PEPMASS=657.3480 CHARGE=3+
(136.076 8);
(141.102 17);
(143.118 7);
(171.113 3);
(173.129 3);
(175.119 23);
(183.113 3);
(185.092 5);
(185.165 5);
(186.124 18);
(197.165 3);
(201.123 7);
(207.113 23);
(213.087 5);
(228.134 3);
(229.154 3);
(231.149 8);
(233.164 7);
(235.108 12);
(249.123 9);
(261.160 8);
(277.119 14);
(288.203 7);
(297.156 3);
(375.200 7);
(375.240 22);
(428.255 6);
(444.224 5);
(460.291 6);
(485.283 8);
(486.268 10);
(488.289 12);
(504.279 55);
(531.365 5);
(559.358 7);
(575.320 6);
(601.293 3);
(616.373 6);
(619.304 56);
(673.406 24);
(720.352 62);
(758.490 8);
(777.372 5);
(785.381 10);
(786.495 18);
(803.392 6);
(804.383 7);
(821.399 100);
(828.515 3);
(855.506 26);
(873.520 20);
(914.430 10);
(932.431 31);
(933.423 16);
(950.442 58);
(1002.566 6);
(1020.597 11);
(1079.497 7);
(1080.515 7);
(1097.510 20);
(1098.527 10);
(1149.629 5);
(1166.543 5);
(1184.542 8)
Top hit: K(+57.02)LFIGGLSFETTDESLR (prob. 0.45); alternatively (+57.02)-KLFIGGLSFETTDESLR (prob. 0.25); alternatively anything else (prob. 0.30)
Observed mass: 1969.022 Da
Peak labels for the first candidate:
(136.076 8) [n/a];
(141.102 17) [b2-H2O^2+];
(143.118 7) [internal IG-CO];
(171.113 3) [internal IG];
(173.129 3) [internal LS-CO];
(175.119 23) [y1];
(183.113 3) [internal LS-H2O];
(185.092 5) [n/a];
(185.165 5) [n/a];
(186.124 18) [n/a];
(197.165 3) [n/a];
(201.123 7) [internal LS];
(207.113 23) [internal SF-CO];
(213.087 5) [n/a];
(228.134 3) [internal IGG];
(229.154 3) [n/a];
(231.149 8) [n/a];
(233.164 7) [internal LF-CO];
(235.108 12) [internal SF];
(249.123 9) [internal FE-CO];
(261.160 8) [internal LF];
(277.119 14) [internal FE];
(288.203 7) [y2];
(297.156 3) [n/a];
(375.200 7) [internal FIGG];
(375.240 22) [y3];
(428.255 6) [b8-H2O^2+];
(444.224 5) [n/a];
(460.291 6) [n/a];
(485.283 8) [n/a];
(486.268 10) [y4-H2O];
(488.289 12) [n/a];
(504.279 55) [y4];
(531.365 5) [a4];
(559.358 7) [b4];
(575.320 6) [b10^2+];
(601.293 3) [y5-H2O];
(616.373 6) [b5];
(619.304 56) [y5];
(673.406 24) [b6];
(720.352 62) [y6];
(758.490 8) [a7];
(777.372 5) [n/a];
(785.381 10) [n/a];
(786.495 18) [b7];
(803.392 6) [y7-H2O];
(804.383 7) [y7-NH3];
(821.399 100) [y7];
(828.515 3) [n/a];
(855.506 26) [b8-H2O];
(873.520 20) [b8];
(914.430 10) [n/a];
(932.431 31) [y8-H2O];
(933.423 16) [y8-NH3];
(950.442 58) [y8];
(1002.566 6) [b9-H2O];
(1020.597 11) [b9];
(1079.497 7) [y9-H2O];
(1080.515 7) [n/a];
(1097.510 20) [y9];
(1098.527 10) [n/a];
(1149.629 5) [b10];
(1166.543 5) [y10-H2O];
(1184.542 8) [y10]

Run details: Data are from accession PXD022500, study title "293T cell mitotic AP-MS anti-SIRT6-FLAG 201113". The sample originates from Homo sapiens. Sample details: strain: HEK293T; material: cells; treatment: paclitaxel (mitotic arrest); time: mitosis; medium: DMEM with 10% fetal bovine serum; extract: anti-FLAG immunoprecipitation, in-gel digest. Proteolysis: trypsin. Instrument = Q Exactive HF; fragmentation = HCD.